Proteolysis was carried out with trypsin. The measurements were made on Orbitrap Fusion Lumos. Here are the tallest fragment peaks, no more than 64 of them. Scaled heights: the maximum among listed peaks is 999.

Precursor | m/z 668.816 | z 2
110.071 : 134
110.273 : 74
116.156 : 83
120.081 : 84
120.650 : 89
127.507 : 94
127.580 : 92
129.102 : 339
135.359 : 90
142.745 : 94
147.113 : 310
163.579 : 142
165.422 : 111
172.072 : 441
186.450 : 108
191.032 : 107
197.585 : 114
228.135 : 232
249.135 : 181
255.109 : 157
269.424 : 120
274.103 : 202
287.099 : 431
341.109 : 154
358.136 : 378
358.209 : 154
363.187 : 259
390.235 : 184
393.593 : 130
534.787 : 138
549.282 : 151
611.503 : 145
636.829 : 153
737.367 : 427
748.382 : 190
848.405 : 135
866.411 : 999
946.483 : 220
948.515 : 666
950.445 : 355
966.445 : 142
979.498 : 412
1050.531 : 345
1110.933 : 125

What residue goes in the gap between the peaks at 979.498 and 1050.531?
That is a gap of 71.033, so it matches alanine (A) (residue mass 71.037).

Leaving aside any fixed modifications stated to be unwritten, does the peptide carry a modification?
Yes, record deamidation on Q12.

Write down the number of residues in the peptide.
It contains 13 residues.

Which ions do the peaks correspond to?
y1-18 at 129.102, y1 at 147.113, b2 at 172.072, b3 at 287.099, b4-17 at 341.109, b4 at 358.136, y3 at 363.187, y7 at 737.367, y8-18 at 848.405, y8 at 866.411, y9 at 979.498, y10 at 1050.531

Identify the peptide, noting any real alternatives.
NGDAIESSTVSQ(deam)K [very high, 98%]

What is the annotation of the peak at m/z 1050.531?
The annotation at m/z 1050.531 is y10, which stands for the last 10 residues (AIESSTVSQK), charge 1+.